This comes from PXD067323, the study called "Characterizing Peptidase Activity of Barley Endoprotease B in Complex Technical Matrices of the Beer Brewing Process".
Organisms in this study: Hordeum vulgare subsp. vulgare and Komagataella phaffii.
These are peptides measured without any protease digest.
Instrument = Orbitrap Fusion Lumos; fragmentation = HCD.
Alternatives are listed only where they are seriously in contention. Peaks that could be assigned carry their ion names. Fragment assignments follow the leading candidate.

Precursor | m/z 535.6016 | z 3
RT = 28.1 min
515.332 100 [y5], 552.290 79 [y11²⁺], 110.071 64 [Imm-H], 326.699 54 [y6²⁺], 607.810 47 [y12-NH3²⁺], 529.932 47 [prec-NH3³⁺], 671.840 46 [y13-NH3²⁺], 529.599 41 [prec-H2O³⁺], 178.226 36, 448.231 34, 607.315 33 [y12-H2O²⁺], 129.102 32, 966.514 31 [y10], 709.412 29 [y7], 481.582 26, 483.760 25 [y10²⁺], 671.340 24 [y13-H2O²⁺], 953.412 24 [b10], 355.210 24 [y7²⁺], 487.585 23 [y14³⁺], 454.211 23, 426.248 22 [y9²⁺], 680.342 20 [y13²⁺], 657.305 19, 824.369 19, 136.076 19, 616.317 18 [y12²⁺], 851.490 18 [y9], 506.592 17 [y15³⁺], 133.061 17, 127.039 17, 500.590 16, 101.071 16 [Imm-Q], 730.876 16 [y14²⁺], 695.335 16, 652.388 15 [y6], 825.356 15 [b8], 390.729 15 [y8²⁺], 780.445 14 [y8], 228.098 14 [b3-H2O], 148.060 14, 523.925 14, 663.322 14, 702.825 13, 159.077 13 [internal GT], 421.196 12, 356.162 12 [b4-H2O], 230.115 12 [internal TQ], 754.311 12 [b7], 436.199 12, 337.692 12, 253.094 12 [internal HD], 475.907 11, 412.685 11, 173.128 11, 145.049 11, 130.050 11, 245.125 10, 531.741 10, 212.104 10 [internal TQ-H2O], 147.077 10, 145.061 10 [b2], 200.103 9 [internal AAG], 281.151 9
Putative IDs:
1. SGTQQHDAAGHGIRLG, confident
PTMs: none | Calculated mass: 1603.7815 Da | Precursor error: +0.9 ppm | Share of listed intensity explained: 68% | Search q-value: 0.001 | Observed mass: 1603.783 Da | Residues whose order the peaks leave open: G12-G16